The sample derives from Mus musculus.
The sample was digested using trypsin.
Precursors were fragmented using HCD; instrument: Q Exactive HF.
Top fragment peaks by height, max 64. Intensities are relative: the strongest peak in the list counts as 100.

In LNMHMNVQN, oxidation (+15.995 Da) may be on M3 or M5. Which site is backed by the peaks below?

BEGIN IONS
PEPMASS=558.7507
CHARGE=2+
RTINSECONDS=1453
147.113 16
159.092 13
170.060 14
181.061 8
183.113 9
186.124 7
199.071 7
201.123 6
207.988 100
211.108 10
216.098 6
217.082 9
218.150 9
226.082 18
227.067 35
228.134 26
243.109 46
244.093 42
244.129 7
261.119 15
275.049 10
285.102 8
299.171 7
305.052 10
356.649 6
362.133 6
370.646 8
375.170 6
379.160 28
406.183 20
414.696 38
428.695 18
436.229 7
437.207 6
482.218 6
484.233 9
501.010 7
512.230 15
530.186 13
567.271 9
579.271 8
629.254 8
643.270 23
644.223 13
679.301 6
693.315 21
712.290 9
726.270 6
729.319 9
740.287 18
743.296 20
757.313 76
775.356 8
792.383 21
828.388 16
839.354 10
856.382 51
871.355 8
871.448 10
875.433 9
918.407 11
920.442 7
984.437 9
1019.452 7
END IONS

b3 at 375.170 and b4 at 512.230: consistent with M3, not with M5. The peptide is LNM(ox)HMNVQN; the site is M3.

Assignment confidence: 98%
Assignments: 757.313 [b6] | 856.382 [b7] | 243.109 [y2-H2O] | 244.093 [y2-NH3] | 379.160 [b6++] | 228.134 [b2] | 643.270 [b5] | 693.315 [b6-CH4SO] | 792.383 [b7-CH4SO] | 740.287 [b6-NH3] | 428.695 [b7++] | 828.388 [a7] | 512.230 [b4] | 261.119 [y2] | 530.186 [internal-NM(ox)HM] | 211.108 [b2-NH3] | 839.354 [b7-NH3] | 984.437 [b8] | 484.233 [a4] | 729.319 [a6] | 370.646 [b6-NH3++] | 579.271 [b5-CH4SO] | 920.442 [b8-CH4SO] | 482.218 [internal-HMNV] | 375.170 [b3]